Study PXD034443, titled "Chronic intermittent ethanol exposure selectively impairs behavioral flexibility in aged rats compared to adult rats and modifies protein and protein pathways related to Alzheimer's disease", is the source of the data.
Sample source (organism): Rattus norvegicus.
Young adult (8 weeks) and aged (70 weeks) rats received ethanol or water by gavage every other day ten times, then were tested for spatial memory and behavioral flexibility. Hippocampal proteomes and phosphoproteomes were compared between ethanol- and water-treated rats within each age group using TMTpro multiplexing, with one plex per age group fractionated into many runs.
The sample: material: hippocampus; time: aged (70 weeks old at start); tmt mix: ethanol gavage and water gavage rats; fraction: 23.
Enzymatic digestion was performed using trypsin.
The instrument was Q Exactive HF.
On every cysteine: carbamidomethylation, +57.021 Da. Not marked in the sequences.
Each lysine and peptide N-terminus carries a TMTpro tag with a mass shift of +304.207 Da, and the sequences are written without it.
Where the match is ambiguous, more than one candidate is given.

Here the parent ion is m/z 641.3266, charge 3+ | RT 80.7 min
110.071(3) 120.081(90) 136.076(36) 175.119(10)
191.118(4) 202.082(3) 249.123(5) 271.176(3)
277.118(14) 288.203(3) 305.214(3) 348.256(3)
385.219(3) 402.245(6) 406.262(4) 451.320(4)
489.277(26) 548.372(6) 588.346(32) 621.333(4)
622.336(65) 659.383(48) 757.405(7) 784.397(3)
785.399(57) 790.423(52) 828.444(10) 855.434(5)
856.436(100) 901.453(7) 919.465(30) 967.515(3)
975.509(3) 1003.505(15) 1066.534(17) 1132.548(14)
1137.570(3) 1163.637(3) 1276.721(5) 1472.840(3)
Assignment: TTDYAFEMAVSNIR
Confidence: firm, 99%
Close rivals: -
Mods: only the fixed ones; Formula: C78[13C]7H133N19[15N]2O27S; Theoretical neutral mass: 1920.9576 Da; Explained intensity: 93%; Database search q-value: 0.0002; From protein: Hydroxyacid-oxoacid transhydrogenase, mitochondrial (Adhfe1, Q4QQW3); Position in protein: 42-55; Protein's organism: Rattus norvegicus; Precursor neutral mass: 1920.958 Da; Order not shown by the fragments: T2-D3
Ion assignments: {"175.119": "y1", "288.203": "y2", "402.245": "y3", "489.277": "y4", "588.346": "y5", "659.383": "y6", "790.423": "y7", "919.465": "y8", "1066.534": "y9", "1137.570": "y10", "406.262": "b1", "622.336": "b3", "785.399": "b4", "856.436": "b5", "1003.505": "b6", "1132.548": "b7", "271.176": "y2-NH3", "385.219": "y3-NH3", "901.453": "y8-H2O", "757.405": "a4", "828.444": "a5", "975.509": "a6", "202.082": "int SN", "249.123": "int FE-CO", "277.118": "int FE", "120.081": "imm(F)", "136.076": "imm(Y)", "305.214": "intact tag"}